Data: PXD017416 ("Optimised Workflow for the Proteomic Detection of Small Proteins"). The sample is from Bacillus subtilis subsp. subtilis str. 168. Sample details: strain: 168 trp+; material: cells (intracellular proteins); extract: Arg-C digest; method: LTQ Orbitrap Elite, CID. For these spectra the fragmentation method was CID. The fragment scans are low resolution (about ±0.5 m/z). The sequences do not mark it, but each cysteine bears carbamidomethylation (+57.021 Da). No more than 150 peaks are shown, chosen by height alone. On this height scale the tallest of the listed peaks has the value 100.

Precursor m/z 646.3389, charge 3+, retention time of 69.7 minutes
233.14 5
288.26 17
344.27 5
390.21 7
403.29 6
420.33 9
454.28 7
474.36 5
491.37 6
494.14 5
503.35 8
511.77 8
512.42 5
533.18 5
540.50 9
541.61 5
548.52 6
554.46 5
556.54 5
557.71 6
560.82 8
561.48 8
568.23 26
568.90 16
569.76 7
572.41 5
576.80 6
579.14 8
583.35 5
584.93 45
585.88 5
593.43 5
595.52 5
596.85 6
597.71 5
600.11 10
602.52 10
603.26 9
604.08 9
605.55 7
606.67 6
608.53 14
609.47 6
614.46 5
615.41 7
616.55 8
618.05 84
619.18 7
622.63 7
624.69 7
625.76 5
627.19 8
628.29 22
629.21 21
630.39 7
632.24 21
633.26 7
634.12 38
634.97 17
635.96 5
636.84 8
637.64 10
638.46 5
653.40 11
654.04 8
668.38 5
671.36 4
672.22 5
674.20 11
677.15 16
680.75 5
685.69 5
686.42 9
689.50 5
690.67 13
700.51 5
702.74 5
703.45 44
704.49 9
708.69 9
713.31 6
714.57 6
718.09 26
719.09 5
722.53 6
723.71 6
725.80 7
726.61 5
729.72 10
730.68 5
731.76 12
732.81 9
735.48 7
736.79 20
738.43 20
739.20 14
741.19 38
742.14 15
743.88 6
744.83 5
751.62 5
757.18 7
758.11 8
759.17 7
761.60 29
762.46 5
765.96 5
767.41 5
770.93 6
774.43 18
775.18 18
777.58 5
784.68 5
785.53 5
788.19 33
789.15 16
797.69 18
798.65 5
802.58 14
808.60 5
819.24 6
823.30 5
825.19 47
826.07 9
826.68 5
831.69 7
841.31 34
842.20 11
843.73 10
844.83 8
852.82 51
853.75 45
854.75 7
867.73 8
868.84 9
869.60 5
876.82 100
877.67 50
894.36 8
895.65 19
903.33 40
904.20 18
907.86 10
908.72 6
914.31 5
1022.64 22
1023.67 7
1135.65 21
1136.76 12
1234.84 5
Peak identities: 618.05 = b12^2, 703.45 = y6, 718.09 = b14^2, 568.23 = b11^2, 1022.64 = b10, 632.24 = y5, 1135.65 = b11, 895.65 = b17^2, 774.43 = b15^2, 802.58 = y7, 608.53 = b6, 1136.76 = b11 iso1, 653.40 = b13^2, 686.42 = y6-17, 704.49 = y6 iso1, 511.77 = b10^2, 1023.67 = b10 iso1, 390.21 = y3, 633.26 = y5 iso1, 609.47 = b6 iso1, 1234.84 = b12, 808.60 = b8
What it could be: {"VPTPNVSLVDLVAELNQE": "85%"}
Mods: none; Chemical formula: C85H141N21O30; Error: -10.5 ppm; Explained intensity: 21%; Protein's organism: Bacillus subtilis; Order not fixed by the main ion series: V1-V6, S7-L8, V9-D10, N16-Q17